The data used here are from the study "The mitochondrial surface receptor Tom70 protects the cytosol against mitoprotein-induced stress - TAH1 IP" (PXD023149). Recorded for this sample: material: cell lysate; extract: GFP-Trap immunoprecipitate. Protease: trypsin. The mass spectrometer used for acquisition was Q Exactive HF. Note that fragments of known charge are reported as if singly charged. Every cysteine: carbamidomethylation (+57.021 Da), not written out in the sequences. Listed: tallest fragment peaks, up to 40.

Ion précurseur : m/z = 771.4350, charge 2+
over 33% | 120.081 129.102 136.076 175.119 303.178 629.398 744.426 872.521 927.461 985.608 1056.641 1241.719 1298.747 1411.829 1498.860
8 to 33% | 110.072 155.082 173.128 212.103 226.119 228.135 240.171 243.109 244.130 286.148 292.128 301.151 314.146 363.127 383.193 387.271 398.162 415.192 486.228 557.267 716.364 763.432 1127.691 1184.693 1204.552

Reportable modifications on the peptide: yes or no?
Yes, carbamylation on the N-terminus.

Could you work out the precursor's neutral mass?
1540.855 Da. Working: subtract the proton mass 1.00728 from the m/z, then multiply by 2.

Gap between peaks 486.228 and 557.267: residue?
Subtraction gives 71.039, which matches the residue mass of alanine (A) (71.037).

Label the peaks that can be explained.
{"175.119": "y1", "387.271": "y3", "629.398": "y5", "744.426": "y6", "872.521": "y7", "985.608": "y8", "1056.641": "y9", "1127.691": "y10", "1184.693": "y11", "1241.719": "y12", "1298.747": "y13", "1411.829": "y14", "244.130": "b2", "301.151": "b3", "415.192": "b5", "486.228": "b6", "557.267": "b7", "226.119": "b2-18", "228.135": "internal LGG", "243.109": "internal GGGA"}

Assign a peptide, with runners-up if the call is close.
* (+43.01)-SLGGGAALKDIEIVR | highly likely, 90%